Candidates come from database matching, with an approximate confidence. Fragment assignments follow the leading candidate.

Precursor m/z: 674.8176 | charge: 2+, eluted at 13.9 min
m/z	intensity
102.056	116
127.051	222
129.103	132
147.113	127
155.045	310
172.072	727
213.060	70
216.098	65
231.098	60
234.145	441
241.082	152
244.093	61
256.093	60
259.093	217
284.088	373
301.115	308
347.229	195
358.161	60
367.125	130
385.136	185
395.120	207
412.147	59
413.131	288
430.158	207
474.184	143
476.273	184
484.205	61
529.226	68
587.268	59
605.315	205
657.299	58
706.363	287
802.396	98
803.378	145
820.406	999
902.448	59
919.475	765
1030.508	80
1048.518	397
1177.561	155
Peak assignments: immonium E 102.06 | y1-H2O 129.10 | y1 147.11 | b2-NH3 155.05 | b2 172.07 | int. NT 216.10 | int. TE 231.10 | y2 234.15 | int. EE-H2O 241.08 | int. NE 244.09 | int. EE 259.09 | b3-NH3 284.09 | b3 301.12 | y3 347.23 | int. EEV 358.16 | b4-H2O 412.15 | b4-NH3 413.13 | b4 430.16 | int. NTEE 474.18 | y4 476.27 | b5 529.23 | y5 605.32 | y6 706.36 | y7-H2O 802.40 | y7-NH3 803.38 | y7 820.41 | y8-NH3 902.45 | y8 919.48 | y9-H2O 1030.51 | y9 1048.52 | y10 1177.56
Proposed sequence: GNEEVNTEEISK
P(correct): 99%
Mods: none
Elemental formula: C54H89N15O25
Monoisotopic mass: 1347.6154 Da
Mass error: +3.9 ppm
Backbone bonds with an ion: 10 of 11
Precursor neutral mass: 1347.621 Da
Specificity: one end was not made by the enzyme

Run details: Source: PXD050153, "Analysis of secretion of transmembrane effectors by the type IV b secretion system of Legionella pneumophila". Taxon: Legionella pneumophila. The study asks how transmembrane-domain effectors of Legionella pneumophila are secreted by the type IVb (Dot/Icm) secretion system. Bacterial crude membranes were separated on a sucrose density gradient into 12 fractions, and fractions were analysed by in-gel digestion and LC-MS/MS to profile effector localisation. Some inner membrane samples were urea-extracted before analysis. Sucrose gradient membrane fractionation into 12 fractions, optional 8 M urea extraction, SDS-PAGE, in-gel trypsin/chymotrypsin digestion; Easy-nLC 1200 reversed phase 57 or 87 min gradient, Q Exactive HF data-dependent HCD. Cleavage enzyme: trypsin. The experiment used HCD for fragmentation.